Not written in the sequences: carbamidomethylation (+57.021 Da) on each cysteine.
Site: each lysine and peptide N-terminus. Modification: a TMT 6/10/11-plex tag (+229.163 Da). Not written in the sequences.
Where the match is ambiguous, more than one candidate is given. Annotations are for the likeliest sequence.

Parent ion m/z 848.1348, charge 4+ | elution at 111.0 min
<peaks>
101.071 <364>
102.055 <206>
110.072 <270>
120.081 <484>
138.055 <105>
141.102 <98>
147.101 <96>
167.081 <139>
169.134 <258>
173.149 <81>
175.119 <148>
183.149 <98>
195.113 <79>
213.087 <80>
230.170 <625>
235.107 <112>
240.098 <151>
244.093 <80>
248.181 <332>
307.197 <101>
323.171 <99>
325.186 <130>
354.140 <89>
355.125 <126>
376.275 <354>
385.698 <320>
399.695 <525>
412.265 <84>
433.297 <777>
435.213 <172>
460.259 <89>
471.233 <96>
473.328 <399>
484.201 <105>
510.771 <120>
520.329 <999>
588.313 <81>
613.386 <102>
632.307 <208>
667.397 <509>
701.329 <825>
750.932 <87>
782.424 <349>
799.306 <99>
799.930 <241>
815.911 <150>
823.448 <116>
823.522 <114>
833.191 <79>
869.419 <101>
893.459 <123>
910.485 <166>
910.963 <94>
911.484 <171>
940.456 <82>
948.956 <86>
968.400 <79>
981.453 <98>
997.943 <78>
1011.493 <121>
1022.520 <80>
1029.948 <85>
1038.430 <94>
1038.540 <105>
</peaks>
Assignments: y1 +K = 376.275, y2 +G = 433.297, y3 +S = 520.329, y4 +F = 667.397, y5 +D = 782.424, y6 +Q = 910.485, y7 +Q = 1038.540, b2 +TE = 460.259, b4 +GD = 632.307, b5 +S[Phospho] = 799.306, b8 +PAA = 1038.430, y6-NH3 = 893.459, y7-H2O++ = 510.771, b5-H3PO4 = 701.329, b7-H3PO4 = 869.419, b8-H3PO4 = 940.456, b9-H3PO4 = 1011.493, int(FS) = 235.107, int(QD) = 244.093, int(PVQ) = 325.186, immonium Q = 101.071, immonium E = 102.055, immonium H = 110.072, immonium F = 120.081, tag ion = 230.170, y6 13C = 911.484
Interpretation: TEGDS[Phospho]PAAALS[Phospho]PQM[Oxidation]HQEPVQQDFSGK
Probability: 0.99
Molecular formula: C132[13C]8H221N35[15N]2O54P2S
Precursor mass error: +0.3 ppm
Explained intensity: 59%
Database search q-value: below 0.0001
Source protein: Ankyrin-2 (Ank2, Q8C8R3)
Position in protein: 3682-3707
Taxon: Mus musculus

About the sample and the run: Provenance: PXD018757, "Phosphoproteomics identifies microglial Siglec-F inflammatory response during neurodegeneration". The origin of the sample is Mus musculus. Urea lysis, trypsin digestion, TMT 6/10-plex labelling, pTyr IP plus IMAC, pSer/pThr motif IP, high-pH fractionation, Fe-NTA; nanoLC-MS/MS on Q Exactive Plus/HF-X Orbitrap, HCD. Sample details: method: TMT labelled, phosphopeptide enrichment, LC-MS/MS. Peptides were produced with trypsin as the protease. Ion dissociation was performed by HCD.